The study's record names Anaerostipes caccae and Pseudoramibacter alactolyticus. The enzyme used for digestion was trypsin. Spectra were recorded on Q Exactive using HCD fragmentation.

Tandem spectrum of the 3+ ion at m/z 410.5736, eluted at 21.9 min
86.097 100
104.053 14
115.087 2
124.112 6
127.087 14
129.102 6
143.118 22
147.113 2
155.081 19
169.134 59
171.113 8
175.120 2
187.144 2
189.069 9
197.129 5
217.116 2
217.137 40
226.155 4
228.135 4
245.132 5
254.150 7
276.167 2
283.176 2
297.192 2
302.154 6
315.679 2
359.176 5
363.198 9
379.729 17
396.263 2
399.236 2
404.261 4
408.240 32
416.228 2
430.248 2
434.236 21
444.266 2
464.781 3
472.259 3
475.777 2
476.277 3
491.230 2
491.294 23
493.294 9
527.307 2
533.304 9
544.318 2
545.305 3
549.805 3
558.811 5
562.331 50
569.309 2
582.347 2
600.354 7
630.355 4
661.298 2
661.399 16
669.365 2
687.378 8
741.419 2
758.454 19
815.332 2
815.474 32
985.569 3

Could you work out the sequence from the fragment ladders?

Neutral mass 1228.699 Da (precursor m/z 410.5736, 3+).

y series | from C-terminus | start H2O + H+ (19.018):
y1 147.113: +128.095 = K
y3 404.261: +257.148 = a gap, perhaps E + K, or R + T
y4 491.294: +87.033 = S
y5 562.331: +71.037 = A
y6 661.399: +99.068 = V
y7 758.454: +97.055 = P
y8 815.474: +57.020 = G
The last y ion falls 414.23 short of MH+, which corresponds to an unresolved gap

b ions, from the N-terminus, starting at a proton (1.007):
b2 245.132: +244.125 = a gap, perhaps F + P, or L/I + M
b3 302.154: +57.022 = G
b5 472.259: +170.105 = a gap, perhaps A + V, or G + L/I
b6 569.309: +97.050 = P

Given the precursor mass, the b ion at 302.154 and the y ion at 815.474 break bonds that are 113.09 apart: L/I

These singly charged ions give only part of the sequence: [gap 244.125]GLGPVAS[gap 257.148]K. Read L as L or I.

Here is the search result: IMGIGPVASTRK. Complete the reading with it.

Gap 244.125 -> IM (244.125)
Gap 257.148 -> TR (257.149)
Calculated mass 1228.696 Da; observed 1228.699 Da.

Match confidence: secure, 99%
Peak identities: 147.113 -> y1 +K | 404.261 -> y3 +TR | 491.294 -> y4 +S | 562.331 -> y5 +A | 661.399 -> y6 +V | 758.454 -> y7 +P | 379.729 -> y7++ | 815.474 -> y8 +G | 408.240 -> y8++ | 464.781 -> y9++ +I | 493.294 -> y10++ +G | 558.811 -> y11++ +M | 245.132 -> b2 +IM | 302.154 -> b3 +G | 472.259 -> b5 +IG | 569.309 -> b6 +P | 129.102 -> y1-H2O | 544.318 -> y5-H2O | 545.305 -> y5-NH3 | 741.419 -> y7-NH3 | 399.236 -> y8-H2O++ | 549.805 -> y11-H2O++ | 217.137 -> a2 | 444.266 -> a5 | 127.087 -> internal-GP-CO | 143.118 -> internal-GI-CO | 155.081 -> internal-GP | 169.134 -> internal-PV-CO | 171.113 -> internal-GI | 189.069 -> internal-MG | 197.129 -> internal-PV | 228.135 -> internal-GIG | 254.150 -> internal-GPV | 359.176 -> internal-MGIG | 416.228 -> internal-ASTR | 86.097 -> imm(L/I) | 104.053 -> imm(M)